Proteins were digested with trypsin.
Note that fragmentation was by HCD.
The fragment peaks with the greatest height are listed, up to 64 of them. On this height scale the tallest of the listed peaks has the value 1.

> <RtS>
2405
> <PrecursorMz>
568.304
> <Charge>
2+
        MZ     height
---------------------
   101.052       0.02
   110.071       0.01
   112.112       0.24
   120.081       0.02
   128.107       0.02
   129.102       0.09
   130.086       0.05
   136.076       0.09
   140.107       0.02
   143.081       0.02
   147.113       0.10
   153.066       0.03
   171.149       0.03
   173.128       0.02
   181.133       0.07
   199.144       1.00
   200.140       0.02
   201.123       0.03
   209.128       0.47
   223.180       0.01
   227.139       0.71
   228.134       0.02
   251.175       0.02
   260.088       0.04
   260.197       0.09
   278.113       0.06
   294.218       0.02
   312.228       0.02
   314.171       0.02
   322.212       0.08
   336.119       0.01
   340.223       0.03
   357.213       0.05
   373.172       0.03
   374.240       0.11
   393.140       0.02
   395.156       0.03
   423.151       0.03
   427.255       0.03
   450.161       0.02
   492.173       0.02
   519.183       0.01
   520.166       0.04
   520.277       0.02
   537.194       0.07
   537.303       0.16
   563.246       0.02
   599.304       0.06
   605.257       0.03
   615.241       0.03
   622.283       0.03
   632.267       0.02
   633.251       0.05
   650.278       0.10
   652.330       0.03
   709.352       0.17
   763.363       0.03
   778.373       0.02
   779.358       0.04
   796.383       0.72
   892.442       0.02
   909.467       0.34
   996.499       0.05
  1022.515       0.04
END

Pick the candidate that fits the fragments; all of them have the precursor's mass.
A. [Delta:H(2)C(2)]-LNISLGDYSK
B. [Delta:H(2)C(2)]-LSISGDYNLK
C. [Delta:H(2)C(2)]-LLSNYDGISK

Candidate B. Ion types: b and y; matched: 3 for A, 14 for B and 5 for C.

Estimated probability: 85%
Matched peaks: 199.144 (a2), 796.383 (y7), 227.139 (b2), 209.128 (b2-H2O), 909.467 (y8), 112.112 (a1), 709.352 (y6), 537.303 (y4), 374.240 (y3), 147.113 (y1), 136.076 (Y immonium), 260.197 (y2), 129.102 (y1-H2O), 322.212 (b3-H2O), 278.113 (int(YN)), 599.304 (b6), 996.499 (y9), 130.086 (y1-NH3), 357.213 (y3-NH3), 260.088 (int(SGD)), 779.358 (y7-NH3), 652.330 (y5), 373.172 (int(ISGD)), 340.223 (b3), 427.255 (b4), 423.151 (int(SGDY)), 201.123 (int(SI)), 450.161 (int(GDYN)), 778.373 (y7-H2O), 200.140 (int(NL-CO)), 140.107 (b1), 228.134 (int(NL)), 393.140 (int(DYN)), 520.277 (y4-NH3), 892.442 (y8-NH3), 173.128 (int(SI-CO)), 312.228 (a3), 336.119 (int(GDY))